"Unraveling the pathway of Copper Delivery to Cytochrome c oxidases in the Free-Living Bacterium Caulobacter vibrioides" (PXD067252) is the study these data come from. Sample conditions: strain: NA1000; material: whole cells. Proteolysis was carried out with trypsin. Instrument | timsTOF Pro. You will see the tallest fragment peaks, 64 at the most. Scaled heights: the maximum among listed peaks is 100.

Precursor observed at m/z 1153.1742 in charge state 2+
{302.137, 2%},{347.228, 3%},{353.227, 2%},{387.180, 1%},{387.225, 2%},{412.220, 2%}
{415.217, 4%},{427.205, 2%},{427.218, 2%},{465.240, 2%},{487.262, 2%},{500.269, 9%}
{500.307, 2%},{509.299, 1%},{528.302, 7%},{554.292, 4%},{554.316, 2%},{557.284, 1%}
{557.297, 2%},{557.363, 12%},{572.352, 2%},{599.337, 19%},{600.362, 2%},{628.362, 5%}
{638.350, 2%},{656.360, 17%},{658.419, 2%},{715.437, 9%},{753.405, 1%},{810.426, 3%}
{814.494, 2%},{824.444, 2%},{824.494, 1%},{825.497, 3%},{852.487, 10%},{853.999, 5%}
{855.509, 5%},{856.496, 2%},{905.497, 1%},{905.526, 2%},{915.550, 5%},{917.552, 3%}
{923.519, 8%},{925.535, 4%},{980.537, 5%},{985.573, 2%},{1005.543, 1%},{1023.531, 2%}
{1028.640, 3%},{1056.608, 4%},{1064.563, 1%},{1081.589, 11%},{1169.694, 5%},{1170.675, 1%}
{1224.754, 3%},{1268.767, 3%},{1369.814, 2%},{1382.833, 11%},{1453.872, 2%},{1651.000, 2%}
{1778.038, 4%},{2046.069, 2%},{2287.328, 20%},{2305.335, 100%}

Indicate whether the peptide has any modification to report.
No.

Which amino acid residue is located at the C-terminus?
K, that is, lysine.

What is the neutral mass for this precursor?
2304.334 Da = 2 × (m/z − 1.00728).

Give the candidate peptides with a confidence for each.
1. VSDLLAGPVAGTPVITVGTPITVK, probability 99%

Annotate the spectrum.
mz,ion
302.137,b3
347.228,y3
387.225,a4
415.217,b4
500.307,a5
528.302,b5
557.363,y5
599.337,b6
628.362,a7
638.350,b7-H2O
656.360,b7
658.419,y6
715.437,y7
753.405,b8
814.494,y8
825.497,y17²⁺
852.487,b9
853.999,y18²⁺
905.497,b10-H2O
915.550,y9
923.519,b10
980.537,b11
1028.640,y10
1081.589,b12
1224.754,y12
1382.833,y14
1453.872,y15
1778.038,y19
2305.335,precursor

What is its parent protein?
histidine kinase (CCNA_03003, A0A0H3CB64), residues 151 to 174.